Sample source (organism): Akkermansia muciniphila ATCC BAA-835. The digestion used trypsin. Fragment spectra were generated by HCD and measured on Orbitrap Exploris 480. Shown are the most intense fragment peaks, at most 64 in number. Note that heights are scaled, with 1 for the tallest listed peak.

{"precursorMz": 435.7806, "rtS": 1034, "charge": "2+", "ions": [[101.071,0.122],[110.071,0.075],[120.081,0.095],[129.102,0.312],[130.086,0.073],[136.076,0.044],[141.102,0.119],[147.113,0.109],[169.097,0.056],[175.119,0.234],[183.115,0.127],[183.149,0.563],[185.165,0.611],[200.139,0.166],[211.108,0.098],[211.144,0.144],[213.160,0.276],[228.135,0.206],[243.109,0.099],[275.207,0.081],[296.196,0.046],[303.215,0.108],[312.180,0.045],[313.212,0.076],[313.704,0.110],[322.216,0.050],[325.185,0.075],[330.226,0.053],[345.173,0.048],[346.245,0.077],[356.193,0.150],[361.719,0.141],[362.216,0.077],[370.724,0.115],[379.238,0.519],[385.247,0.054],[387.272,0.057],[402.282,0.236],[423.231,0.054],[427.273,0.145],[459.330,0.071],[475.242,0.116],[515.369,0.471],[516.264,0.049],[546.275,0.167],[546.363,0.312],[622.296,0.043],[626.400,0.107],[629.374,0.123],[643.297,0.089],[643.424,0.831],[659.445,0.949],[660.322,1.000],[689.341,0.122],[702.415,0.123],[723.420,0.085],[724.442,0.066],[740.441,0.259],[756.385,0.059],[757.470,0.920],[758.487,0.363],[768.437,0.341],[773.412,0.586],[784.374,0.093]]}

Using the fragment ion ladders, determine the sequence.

Precursor neutral mass is 869.547 Da (m/z 435.7806, charge state 2+).

y series, C-terminal residue first, counted from water plus a proton (19.018):
y1 147.113: +128.095 = K
y2 303.215: +156.102 = R
y3 402.282: +99.067 = V
y4 515.369: +113.087 = L/I
y5 643.424: +128.055 = Q
y6 757.470: +114.046 = N
Intact peptide (MH+) less the final y ion: 113.08 = L/I

The b series is read from the N-terminus and starts from a proton (1.007):
b2 228.135: +227.128 = a gap that could be A + R, or L/I + N, or Q + V
b3 356.193: +128.058 = Q
b(n) 724.442: +368.249 = an unresolved gap
Last b ion to MH+ minus water: 128.10 = K

Sequence matched: INQLVRK (theoretical mass 869.545 Da). Note that the steps do not separate L from I.

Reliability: very high
Peak identities:
  101.07 Imm-Q
  129.10 y1-H2O+
  130.09 y1-NH3+
  147.11 y1+
  200.14 a2+
  211.11 b2-NH3+
  228.14 b2+
  303.22 y2+
  313.70 y5-NH3++
  322.22 y5++
  356.19 b3+
  370.72 y6-NH3++
  379.24 y6++
  402.28 y3+
  515.37 y4+
  626.40 y5-NH3+
  643.42 y5+
  724.44 b6+
  740.44 y6-NH3+
  757.47 y6+